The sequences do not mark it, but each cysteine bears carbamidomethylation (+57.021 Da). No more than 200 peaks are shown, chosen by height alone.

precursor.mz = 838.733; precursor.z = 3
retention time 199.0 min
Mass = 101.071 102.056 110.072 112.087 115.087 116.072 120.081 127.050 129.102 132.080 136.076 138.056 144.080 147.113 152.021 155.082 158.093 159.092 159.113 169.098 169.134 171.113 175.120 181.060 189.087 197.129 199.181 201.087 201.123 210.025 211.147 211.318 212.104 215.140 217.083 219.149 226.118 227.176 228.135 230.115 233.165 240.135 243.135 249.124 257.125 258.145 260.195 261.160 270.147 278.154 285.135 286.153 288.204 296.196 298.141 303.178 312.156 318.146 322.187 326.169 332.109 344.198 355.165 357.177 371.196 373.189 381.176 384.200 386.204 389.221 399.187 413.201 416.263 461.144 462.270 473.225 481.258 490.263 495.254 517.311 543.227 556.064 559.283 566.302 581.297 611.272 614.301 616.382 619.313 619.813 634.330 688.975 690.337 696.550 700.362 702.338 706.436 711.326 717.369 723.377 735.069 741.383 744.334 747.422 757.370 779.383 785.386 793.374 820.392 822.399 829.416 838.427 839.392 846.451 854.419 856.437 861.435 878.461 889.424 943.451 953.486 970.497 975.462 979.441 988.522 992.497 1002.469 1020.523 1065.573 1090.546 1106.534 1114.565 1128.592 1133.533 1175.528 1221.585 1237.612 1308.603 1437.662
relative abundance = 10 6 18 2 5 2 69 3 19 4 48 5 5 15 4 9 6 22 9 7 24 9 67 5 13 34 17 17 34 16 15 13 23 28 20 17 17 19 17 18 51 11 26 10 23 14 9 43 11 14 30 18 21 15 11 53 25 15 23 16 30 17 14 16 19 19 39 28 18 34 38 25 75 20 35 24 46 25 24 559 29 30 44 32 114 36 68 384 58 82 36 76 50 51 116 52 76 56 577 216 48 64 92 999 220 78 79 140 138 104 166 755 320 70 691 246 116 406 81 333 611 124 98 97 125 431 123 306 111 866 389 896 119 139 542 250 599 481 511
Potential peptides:
1. FLQTSGWSVAESDNNMMVTLQR, 99%
Elemental formula: C107H168N30O36S2
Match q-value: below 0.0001
Order taken from the database: F1-L2, S5-G6, S8-A10
Peak assignments: 101.071: imm(Q); 102.056: imm(E); 112.087: imm(R-NH3); 120.081: imm(F); 158.093: y1-NH3; 159.092: imm(W); 175.120: y1; 233.165: a2; 240.135: internal-SVA-H2O; 258.145: internal-SVA; 261.160: b2; 286.153: y2-NH3; 303.178: y2; 332.109: internal-ESD; 373.189: internal-WSV; 389.221: b3; 416.263: y3; 462.270: a4; 490.263: b4; 517.311: y4; 559.283: b5-H2O; 616.382: y5; 634.330: b6; 747.422: y6; 820.392: b7; 861.435: y7-NH3; 878.461: y7; 889.424: b8-H2O; 975.462: y8-NH3; 992.497: y8; 1106.534: y9; 1175.528: y21-NH3++; 1221.585: y10; 1308.603: y11; 1437.662: y12

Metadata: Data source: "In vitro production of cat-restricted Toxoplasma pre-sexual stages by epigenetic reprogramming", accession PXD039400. Organisms in this study: Homo sapiens and Toxoplasma gondii RH. Experimental condition: strain: RH AP2XII-1 mAID / AP2XI-2 mAID; material: infected human foreskin fibroblast cells; genotype: AP2XII-1 and AP2XI-2 conditional double knockdown (auxin-inducible degron); treatment: indole-3-acetic acid (AP2 depletion); time: 48 h; medium: DMEM with 10% fetal bovine serum. Digestion protease: trypsin. The instrument in this experiment was Q Exactive HF.